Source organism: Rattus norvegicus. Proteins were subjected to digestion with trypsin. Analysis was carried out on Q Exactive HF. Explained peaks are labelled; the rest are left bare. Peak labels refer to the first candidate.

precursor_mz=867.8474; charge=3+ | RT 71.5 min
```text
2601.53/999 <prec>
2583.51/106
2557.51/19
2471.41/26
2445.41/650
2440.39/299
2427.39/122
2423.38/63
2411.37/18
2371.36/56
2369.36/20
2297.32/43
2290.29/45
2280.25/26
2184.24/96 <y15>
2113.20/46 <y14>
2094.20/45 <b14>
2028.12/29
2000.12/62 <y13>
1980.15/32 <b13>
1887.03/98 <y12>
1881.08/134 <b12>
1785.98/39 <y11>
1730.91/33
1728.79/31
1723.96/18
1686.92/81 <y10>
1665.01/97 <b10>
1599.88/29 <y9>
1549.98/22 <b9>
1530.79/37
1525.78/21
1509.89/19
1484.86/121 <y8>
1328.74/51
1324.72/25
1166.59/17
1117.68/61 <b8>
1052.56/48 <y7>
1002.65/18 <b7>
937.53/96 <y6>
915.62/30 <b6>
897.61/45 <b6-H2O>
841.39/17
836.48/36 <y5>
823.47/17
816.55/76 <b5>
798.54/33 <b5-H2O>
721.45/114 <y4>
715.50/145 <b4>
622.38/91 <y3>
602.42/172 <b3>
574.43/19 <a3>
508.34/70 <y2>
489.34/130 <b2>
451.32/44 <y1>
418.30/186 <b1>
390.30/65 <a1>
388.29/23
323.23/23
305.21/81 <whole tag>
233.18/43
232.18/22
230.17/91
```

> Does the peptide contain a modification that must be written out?
Yes, the peptide bears a TMTpro tag on the N-terminus, a TMTpro tag on K9 and a TMTpro tag on K16.

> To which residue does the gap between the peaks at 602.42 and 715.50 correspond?
The gap equals 113.08 and corresponds to leucine or isoleucine (L/I), which has a residue mass of 113.08.

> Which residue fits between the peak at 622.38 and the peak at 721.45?
A gap of 99.07 fits valine (V), residue mass 99.07.

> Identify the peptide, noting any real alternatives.
(+304.21)-IALITVSDK(+304.21)DTDVNGK(+304.21)
Confidence in the match: very high, 99%
Competing matches: none found

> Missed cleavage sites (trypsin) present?
1, on the C-terminal side of K9.